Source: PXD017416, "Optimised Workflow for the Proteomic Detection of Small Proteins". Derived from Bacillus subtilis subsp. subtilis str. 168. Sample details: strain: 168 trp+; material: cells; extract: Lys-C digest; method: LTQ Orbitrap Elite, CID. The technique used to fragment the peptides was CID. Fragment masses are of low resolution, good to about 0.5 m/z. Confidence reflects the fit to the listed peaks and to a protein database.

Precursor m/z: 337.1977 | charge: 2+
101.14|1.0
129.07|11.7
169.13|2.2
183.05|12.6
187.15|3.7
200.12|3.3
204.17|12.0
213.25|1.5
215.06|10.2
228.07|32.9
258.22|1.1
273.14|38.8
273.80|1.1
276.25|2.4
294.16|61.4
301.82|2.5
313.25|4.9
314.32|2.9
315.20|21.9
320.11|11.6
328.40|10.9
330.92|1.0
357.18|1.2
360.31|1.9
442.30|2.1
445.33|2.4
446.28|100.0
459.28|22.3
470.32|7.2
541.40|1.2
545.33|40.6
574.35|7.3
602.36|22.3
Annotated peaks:
- 446.28: y4+
- 545.33: y5+
- 273.14: y5++
- 228.07: b3+
- 602.36: y6+
- 315.20: y3-H2O+
- 204.17: y2+
- 129.07: b2+
- 328.40: precursor-H2O++
- 470.32: b5+
- 313.25: a4+
- 187.15: y2-NH3+
- 200.12: a3+
- 301.82: y6++
- 442.30: a5+
Potential peptides:
1. AGVIEGK | 90%
PTMs: none; Elemental formula: C29H52N8O10; Mass error: +0.3 ppm; Cleavages seen: 4 of 6; Residues whose order the peaks leave open: I4-E5, G6-K7